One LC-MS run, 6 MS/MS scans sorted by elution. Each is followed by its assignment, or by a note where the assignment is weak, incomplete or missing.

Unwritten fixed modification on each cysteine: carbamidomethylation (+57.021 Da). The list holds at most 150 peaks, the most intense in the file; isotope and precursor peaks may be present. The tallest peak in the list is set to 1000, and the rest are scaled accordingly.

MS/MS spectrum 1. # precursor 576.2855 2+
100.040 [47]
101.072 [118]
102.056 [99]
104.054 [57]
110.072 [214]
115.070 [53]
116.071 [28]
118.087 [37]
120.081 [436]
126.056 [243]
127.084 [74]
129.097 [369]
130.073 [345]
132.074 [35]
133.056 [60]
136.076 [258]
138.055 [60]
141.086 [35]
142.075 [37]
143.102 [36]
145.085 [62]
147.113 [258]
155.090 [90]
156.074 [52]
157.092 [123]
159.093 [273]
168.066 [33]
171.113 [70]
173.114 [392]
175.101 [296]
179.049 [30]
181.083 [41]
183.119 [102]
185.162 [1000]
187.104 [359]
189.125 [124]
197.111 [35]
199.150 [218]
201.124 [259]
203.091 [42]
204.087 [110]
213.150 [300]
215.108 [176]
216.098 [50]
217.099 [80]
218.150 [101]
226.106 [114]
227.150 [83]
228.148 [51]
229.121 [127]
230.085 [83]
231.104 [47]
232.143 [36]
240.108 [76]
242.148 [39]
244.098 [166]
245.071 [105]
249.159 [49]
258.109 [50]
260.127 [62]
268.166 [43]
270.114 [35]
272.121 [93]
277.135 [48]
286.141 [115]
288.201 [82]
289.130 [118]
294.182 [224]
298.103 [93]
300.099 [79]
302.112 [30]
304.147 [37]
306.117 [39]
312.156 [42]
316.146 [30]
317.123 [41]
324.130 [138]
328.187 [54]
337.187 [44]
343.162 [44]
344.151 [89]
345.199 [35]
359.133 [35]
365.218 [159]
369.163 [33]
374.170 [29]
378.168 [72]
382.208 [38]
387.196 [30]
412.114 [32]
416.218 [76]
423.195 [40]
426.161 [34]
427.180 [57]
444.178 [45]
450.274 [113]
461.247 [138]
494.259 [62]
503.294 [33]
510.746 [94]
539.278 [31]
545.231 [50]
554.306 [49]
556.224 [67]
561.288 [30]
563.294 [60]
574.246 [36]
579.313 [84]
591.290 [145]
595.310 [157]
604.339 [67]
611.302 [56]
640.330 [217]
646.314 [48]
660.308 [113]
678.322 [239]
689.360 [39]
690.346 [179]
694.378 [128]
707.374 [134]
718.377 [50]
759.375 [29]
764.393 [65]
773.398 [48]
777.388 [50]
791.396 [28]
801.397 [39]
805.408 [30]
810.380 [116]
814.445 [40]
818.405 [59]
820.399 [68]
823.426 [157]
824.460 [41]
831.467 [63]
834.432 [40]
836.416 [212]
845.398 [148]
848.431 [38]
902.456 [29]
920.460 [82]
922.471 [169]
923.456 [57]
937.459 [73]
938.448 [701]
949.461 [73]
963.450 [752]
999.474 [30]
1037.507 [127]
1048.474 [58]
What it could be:
#1 GEHPGLSIGDVA - 0.55
Observed mass: 1150.556 Da
Assigned peaks: imm(E) (102.056), imm(H) (110.072), y2-H2O (171.113), y2 (189.125), y3-H2O (286.141), b3-H2O (306.117), b3 (324.130), y4-H2O (343.162), y6 (561.288), a6 (563.294), b6 (591.290), b7-H2O (660.308), b7 (678.322), b8-H2O (773.398), b9 (848.431), b10 (963.450)

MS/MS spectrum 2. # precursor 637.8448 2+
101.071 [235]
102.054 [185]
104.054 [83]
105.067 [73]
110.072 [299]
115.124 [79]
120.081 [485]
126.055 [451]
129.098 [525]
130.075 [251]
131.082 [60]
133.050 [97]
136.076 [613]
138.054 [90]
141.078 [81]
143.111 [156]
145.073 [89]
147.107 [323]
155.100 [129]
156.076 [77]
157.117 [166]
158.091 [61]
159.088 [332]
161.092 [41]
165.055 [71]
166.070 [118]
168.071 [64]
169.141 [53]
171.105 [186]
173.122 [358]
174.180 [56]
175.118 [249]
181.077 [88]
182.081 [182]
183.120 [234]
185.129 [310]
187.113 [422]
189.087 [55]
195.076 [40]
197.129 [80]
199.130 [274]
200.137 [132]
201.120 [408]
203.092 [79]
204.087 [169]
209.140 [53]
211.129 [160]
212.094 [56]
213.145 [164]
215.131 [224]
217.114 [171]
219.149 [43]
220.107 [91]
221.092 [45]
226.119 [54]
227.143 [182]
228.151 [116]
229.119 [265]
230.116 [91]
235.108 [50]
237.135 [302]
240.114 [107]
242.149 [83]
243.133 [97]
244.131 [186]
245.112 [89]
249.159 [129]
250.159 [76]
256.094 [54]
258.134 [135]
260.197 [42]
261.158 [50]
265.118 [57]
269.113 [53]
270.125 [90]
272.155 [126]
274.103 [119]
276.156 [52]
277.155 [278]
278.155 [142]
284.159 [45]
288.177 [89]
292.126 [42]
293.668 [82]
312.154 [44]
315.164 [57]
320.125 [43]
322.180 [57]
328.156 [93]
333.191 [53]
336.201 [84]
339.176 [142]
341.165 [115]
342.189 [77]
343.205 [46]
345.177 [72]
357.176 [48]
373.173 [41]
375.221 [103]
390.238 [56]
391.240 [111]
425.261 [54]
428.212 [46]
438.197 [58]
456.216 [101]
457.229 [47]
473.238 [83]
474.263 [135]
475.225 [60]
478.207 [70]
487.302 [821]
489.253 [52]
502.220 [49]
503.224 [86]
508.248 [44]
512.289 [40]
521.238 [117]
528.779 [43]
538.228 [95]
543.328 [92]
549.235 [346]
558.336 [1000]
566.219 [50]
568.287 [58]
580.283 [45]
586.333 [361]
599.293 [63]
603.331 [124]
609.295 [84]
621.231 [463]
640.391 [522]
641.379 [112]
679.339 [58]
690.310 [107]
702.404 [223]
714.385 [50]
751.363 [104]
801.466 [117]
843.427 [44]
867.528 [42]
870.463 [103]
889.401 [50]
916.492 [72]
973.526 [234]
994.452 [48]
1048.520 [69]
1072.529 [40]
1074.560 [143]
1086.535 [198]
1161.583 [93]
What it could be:
#1 LSTGDVVEVVEK - 0.90
PTMs: none
Molecular formula: C55H95N13O21
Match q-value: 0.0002
Observed mass: 1273.675 Da
Cleavage: one end was not made by the enzyme
Residues whose order the peaks leave open: T3-G4, E8-V9, E11-K12
Assigned peaks: imm(E) (102.054), b2 (201.120), y2 (276.156), b3-H2O (284.159), y3 (375.221), y10-H2O^2 (528.779), y5 (603.331), y6 (702.404), y7 (801.466), y8 (916.492), y10 (1074.560), y11 (1161.583)

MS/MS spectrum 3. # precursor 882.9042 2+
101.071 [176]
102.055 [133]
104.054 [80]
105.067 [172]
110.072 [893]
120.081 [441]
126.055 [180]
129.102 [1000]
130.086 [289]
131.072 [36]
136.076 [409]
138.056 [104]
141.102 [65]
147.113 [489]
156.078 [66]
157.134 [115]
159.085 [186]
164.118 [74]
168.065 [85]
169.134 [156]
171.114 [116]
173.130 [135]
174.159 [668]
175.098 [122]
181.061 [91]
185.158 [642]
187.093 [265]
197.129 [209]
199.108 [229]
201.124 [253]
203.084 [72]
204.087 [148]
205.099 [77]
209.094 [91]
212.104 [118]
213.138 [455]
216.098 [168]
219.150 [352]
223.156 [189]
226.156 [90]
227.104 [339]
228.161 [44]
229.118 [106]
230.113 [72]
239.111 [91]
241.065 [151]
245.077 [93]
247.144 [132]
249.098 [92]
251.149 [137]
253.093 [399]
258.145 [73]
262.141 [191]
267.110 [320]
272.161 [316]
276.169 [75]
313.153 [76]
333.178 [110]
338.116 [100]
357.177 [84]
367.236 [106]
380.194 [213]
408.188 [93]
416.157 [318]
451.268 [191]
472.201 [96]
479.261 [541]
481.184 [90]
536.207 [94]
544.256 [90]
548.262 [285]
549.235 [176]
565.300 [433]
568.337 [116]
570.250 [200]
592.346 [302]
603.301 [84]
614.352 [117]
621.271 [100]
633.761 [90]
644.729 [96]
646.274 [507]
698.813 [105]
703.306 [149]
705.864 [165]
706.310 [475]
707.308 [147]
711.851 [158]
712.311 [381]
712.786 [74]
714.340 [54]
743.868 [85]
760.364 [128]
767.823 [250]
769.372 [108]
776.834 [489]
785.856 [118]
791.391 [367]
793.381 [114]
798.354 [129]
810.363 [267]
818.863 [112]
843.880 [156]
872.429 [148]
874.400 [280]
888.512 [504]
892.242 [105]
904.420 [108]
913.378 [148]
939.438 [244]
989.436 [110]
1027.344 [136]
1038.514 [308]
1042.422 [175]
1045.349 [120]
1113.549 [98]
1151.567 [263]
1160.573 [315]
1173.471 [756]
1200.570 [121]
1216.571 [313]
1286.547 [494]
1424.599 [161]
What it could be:
#1 VIEHIMEDLDTNADK with a sodium ion in place of a proton (+21.982 Da); the site is not settled - 0.90
Protein's organism: Homo sapiens
Observed mass: 1763.794 Da
Assigned peaks: imm(E) (102.055), imm(M) (104.054), imm(H) (110.072), y1-H2O (129.102), y1-NH3 (130.086), y1 (147.113), y2 (262.141), y3 (333.178), int. IEH (380.194), a4 (451.268), b4 (479.261), y5 (548.262), b5 (592.346), y12-H2O^2 (703.306), y12^2 (712.311), y13-H2O^2 (767.823), y13^2 (776.834), y7 (798.354), parent-NH3^2 (874.400), y8 (913.378), y9 (1042.422), y10 (1173.471), y11 (1286.547)

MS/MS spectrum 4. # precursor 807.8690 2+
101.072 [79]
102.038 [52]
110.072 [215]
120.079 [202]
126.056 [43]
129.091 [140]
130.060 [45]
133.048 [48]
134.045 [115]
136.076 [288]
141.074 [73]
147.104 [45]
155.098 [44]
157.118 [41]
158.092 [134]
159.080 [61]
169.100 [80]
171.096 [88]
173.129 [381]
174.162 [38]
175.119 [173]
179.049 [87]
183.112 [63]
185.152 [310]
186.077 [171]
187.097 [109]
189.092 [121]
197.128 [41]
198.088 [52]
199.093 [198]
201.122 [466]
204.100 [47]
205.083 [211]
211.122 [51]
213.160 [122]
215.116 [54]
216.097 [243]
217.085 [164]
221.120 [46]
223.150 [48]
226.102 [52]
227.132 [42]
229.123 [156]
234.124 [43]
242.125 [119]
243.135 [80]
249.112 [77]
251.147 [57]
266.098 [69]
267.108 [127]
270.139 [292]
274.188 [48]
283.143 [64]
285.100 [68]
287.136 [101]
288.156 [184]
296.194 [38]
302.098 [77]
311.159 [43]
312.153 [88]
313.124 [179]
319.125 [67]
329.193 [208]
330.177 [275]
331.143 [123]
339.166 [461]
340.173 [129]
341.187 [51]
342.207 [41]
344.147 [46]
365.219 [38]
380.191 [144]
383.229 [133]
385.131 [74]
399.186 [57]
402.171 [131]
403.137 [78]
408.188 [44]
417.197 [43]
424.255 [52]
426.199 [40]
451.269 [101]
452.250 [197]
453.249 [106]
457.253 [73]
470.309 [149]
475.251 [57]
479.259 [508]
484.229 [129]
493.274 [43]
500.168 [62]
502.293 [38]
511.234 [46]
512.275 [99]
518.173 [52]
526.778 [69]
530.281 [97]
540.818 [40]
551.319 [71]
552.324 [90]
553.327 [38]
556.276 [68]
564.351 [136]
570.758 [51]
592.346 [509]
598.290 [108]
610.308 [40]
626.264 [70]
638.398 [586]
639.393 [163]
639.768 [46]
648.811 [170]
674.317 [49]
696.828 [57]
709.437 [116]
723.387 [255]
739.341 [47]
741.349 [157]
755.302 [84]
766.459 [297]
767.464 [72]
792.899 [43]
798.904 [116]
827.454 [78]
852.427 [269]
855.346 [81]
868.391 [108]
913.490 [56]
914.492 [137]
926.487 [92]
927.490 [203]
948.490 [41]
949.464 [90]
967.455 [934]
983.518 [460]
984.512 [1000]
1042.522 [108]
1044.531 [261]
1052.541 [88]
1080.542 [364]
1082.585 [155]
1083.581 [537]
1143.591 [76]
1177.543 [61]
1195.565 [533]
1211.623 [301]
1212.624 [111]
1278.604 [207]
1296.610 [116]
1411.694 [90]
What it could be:
#1 VIEHIMEDLDTNAD - 0.99
PTMs: none
Molecular formula: C67H107N17O27S
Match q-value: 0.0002
Protein's organism: Homo sapiens
Observed mass: 1613.723 Da
Cleavage: one end was not made by the enzyme
Residues whose order the peaks leave open: V1-I2
Assigned peaks: imm(H) (110.072), y1 (134.045), y2 (205.083), b2 (213.160), int. TNA (287.136), y3-NH3 (302.098), y3 (319.125), b3 (342.207), int. DLD (344.147), int. IEH (380.191), a4 (451.269), b4 (479.259), b8^2 (484.229), int. IEHI (493.274), int. EHIM (511.234), y5-NH3 (518.173), a5 (564.351), b5 (592.346), b10^2 (598.290), b11^2 (648.811), b12-H2O^2 (696.828), b6 (723.387), b13^2 (741.349), b7 (852.427), b8 (967.455), a9 (1052.541), b9 (1080.542), b10-H2O (1177.543), b10 (1195.565), b11-H2O (1278.604), b11 (1296.610)

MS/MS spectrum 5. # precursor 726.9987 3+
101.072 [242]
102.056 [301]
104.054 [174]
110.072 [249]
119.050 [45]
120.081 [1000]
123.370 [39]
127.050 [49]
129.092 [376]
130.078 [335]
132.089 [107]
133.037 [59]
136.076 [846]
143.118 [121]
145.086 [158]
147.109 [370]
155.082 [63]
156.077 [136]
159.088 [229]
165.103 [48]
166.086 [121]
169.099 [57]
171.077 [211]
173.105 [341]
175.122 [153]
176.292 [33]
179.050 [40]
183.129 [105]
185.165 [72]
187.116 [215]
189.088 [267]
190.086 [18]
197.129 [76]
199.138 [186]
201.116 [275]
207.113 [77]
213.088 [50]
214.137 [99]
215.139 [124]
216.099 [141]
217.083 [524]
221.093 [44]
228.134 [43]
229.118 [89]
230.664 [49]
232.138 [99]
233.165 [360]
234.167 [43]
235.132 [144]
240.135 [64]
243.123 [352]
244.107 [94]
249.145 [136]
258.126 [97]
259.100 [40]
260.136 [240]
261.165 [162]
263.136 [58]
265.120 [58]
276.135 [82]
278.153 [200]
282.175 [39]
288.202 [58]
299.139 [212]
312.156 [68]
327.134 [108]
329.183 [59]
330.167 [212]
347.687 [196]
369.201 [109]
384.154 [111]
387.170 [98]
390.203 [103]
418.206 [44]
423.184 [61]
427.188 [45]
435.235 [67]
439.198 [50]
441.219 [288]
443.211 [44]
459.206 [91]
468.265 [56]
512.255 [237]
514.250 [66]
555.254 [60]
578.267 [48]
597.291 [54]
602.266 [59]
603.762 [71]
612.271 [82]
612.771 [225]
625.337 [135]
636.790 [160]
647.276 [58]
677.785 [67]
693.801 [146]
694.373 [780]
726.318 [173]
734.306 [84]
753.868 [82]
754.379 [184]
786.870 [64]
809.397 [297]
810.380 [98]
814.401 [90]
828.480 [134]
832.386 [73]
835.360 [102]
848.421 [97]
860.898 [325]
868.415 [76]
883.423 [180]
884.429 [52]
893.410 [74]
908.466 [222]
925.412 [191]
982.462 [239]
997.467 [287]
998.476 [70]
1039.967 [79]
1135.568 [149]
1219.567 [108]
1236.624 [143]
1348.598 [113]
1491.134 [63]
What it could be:
#1 TDLEMQIESLNEELAYMK and a sodium ion in place of a proton (+21.982 Da), position not fixed by the fragments - 0.90
Observed mass: 2177.974 Da
Assigned peaks: imm(Q) (101.072), imm(E) (102.056), imm(M) (104.054), imm(Y) (136.076), a2 (189.088), b2 (217.083), y2 (278.153), b3-H2O (312.156), b3 (330.167), y3 (441.219), int. EELA (443.211), b4 (459.206), y4 (512.255), y5 (625.337), y6 (754.379), y13-NH3^2 (786.870), y14^2 (860.898), y7 (883.423), y7 13C (884.429), y15^2 (925.412), y8 (997.467), y8 13C (998.476), y11 (1348.598)

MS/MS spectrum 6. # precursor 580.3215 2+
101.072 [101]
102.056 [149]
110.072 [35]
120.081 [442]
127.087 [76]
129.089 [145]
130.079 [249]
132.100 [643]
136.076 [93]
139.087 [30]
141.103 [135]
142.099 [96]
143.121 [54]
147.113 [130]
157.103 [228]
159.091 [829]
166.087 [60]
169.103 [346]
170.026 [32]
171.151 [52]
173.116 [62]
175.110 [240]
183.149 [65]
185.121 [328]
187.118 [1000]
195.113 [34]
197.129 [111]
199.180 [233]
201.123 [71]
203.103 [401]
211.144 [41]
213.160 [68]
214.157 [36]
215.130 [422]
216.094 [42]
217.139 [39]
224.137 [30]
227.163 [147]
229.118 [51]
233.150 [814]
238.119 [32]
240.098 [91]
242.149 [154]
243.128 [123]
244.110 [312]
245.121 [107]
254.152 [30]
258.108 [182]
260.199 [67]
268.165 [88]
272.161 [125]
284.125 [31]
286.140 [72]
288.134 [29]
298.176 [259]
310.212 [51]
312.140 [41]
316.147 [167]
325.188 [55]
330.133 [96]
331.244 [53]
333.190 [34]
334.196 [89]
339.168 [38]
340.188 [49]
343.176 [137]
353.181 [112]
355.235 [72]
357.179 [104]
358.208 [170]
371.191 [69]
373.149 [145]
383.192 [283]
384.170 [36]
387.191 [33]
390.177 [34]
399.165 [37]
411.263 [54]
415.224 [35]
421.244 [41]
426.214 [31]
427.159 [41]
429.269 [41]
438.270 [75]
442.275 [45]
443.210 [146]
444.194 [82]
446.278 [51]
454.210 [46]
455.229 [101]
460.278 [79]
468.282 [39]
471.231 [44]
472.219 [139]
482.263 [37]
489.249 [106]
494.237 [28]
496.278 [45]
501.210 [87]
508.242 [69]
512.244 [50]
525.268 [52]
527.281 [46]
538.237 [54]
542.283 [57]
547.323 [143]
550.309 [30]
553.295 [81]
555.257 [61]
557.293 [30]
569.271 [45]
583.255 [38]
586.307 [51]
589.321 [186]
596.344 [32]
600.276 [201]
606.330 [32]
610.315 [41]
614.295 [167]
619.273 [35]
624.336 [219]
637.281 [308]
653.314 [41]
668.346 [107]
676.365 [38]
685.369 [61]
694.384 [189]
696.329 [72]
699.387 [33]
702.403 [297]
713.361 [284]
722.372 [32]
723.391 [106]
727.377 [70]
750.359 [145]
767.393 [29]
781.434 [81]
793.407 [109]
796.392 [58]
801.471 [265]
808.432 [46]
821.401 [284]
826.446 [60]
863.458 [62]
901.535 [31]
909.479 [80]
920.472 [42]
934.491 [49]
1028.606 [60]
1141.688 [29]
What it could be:
#1 VGWEQLLTTI - 0.99
PTMs: none
Molecular formula: C54H86N12O16
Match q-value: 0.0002
Observed mass: 1158.628 Da
Cleavage: one end was not made by the enzyme
Residues whose order the peaks leave open: V1-W3
Assigned peaks: imm(Q) (101.072), imm(E) (102.056), y1 (132.100), b2-H2O (139.087), imm(W) (159.091), y2 (233.150), y3 (334.196), b3 (343.176), int. EQL-H2O (353.181), int. QLL (355.235), int. EQL (371.191), int. GWE (373.149), y4-H2O (429.269), b4-H2O (454.210), b4 (472.219), int. GWEQ (501.210), b5-NH3 (583.255), b5 (600.276), a6 (685.369), b6-NH3 (696.329), b6 (713.361), b7-H2O (808.432), b7 (826.446), b8-H2O (909.479)

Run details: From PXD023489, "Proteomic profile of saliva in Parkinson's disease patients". The sample is from Homo sapiens. Saliva in urea buffer, reduced with TCEP, alkylated with IAA, SP3 bead cleanup, trypsin/Lys-C digestion; nanoAcquity BEH C18 nanoLC (160 min gradient) coupled to Q Exactive, data-dependent top-12, label-free. Sample details: material: saliva. The protease used was trypsin. Note that the instrument was Q Exactive.